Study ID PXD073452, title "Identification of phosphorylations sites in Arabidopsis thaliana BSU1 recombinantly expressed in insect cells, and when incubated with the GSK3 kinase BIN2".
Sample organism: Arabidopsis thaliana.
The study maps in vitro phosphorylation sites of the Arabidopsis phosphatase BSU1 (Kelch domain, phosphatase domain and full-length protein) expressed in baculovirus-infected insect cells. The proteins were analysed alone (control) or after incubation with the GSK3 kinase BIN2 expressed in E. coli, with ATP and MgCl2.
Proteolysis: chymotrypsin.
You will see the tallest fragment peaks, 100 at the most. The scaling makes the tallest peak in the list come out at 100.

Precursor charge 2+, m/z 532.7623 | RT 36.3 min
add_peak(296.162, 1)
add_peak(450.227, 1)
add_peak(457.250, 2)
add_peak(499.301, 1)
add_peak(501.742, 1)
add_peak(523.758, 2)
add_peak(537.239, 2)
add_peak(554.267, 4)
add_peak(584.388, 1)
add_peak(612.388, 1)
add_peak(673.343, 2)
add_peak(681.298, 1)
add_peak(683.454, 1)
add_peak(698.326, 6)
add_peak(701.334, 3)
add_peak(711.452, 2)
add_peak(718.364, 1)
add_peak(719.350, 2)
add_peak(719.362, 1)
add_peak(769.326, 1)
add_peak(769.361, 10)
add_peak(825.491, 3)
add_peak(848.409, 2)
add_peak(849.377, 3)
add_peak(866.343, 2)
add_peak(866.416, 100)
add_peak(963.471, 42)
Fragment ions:
mz,ion
296.162,b3
450.227,b8²⁺
523.758,precursor-H2O²⁺
554.267,internal PANRD
681.298,y5-NH3
698.326,y5
701.334,internal PANRDF
769.361,y6
848.409,y7-H2O
866.416,y7
963.471,y8
Rank 1: TPPANRDFF
Probability: 99%
Molecular formula: C49H69N13O14
Theoretical neutral mass: 1063.5087 Da
Explained intensity: 86%
Cleavages seen: 5 of 8
Precursor neutral mass: 1063.510 Da
Order not shown by the fragments: N5-F8